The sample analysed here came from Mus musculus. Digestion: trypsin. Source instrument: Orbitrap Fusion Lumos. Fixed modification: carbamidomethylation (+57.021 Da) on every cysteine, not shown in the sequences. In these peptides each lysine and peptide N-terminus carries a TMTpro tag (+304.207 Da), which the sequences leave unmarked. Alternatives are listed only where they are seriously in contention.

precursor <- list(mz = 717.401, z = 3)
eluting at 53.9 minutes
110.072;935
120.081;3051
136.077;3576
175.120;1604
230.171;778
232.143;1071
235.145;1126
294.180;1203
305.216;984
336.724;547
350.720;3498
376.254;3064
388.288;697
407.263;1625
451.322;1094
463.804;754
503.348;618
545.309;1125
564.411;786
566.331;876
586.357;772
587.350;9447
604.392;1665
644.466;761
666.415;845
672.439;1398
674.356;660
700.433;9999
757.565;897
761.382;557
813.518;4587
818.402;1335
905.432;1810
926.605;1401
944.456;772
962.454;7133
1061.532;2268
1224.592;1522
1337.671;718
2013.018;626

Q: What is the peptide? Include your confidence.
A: APNILLYVGSGSEEALGR, probability 0.99

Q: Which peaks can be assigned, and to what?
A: imm. Y = 136.077, y1+ = 175.120, y2+ = 232.143, cleaved tag = 305.216, b1+ = 376.254, y5+ = 545.309, b3+ = 587.350, a4+ = 672.439, y6+ = 674.356, b4+ = 700.433, y7+ = 761.382, b5+ = 813.518, y8+ = 818.402, y9+ = 905.432, b6+ = 926.605, y10-H2O+ = 944.456, y10+ = 962.454, y11+ = 1061.532, y12+ = 1224.592, y13+ = 1337.671

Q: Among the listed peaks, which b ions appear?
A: b1, b3, b4, b5 and b6.

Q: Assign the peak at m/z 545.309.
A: The ion y5+ gives the peak at m/z 545.309; it corresponds to the last 5 residues (EALGR), charge 1+.